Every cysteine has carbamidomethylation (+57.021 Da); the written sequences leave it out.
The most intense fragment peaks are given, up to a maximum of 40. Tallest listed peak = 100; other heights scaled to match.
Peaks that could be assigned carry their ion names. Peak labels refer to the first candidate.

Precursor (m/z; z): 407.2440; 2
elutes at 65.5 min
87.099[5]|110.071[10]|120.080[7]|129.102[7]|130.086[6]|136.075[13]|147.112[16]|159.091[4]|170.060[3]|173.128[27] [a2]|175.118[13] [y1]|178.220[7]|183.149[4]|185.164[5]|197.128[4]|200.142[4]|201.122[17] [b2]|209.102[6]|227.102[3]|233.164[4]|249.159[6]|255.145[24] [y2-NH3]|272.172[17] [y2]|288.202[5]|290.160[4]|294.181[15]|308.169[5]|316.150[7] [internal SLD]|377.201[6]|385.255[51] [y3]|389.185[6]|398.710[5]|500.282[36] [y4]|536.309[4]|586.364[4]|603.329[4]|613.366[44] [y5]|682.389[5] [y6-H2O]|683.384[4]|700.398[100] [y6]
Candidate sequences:
1) ISLDLPR | 0.98
Mods: none; Formula: C36H64N10O11; Calculated mass: 812.4756 Da; Precursor error: -2.6 ppm; Matched intensity: 66%; Backbone bonds with an ion: 6 of 6; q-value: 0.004; Observed mass: 812.473 Da

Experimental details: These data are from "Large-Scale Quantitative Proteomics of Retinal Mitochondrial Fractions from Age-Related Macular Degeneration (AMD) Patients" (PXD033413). organism=Homo sapiens. enzyme=trypsin. Acquired on Orbitrap Fusion Lumos.